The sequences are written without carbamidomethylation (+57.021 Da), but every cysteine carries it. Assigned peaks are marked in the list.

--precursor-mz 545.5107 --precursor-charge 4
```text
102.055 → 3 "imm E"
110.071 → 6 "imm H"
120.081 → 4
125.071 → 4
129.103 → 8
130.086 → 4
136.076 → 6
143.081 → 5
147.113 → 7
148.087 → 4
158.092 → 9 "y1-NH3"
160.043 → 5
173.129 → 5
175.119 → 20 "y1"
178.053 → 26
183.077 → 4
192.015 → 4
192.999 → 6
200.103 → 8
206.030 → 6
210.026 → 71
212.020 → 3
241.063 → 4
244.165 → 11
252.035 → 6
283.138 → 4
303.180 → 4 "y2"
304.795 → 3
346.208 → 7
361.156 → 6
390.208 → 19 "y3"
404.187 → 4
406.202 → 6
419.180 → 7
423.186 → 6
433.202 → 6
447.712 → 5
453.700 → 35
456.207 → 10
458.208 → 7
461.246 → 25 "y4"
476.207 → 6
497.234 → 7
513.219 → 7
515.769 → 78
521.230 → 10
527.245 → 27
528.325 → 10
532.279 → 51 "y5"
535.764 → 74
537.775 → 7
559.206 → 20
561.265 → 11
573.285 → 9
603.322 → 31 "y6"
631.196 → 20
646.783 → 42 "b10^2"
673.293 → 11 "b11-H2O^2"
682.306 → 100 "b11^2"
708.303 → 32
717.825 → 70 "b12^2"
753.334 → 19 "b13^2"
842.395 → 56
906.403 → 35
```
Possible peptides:
1) [Acetyl]-EQEGHRQEQQAAAAAAASQR [medium, 75%]

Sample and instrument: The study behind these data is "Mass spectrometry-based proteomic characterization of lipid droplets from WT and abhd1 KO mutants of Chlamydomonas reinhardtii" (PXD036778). The sample comes from Chlamydomonas reinhardtii. Experimental condition: material: isolated lipid droplets; treatment: nitrogen starvation; genotype: abhd1-1 knockout. Digestion: trypsin. Instrument of acquisition: Q Exactive HF.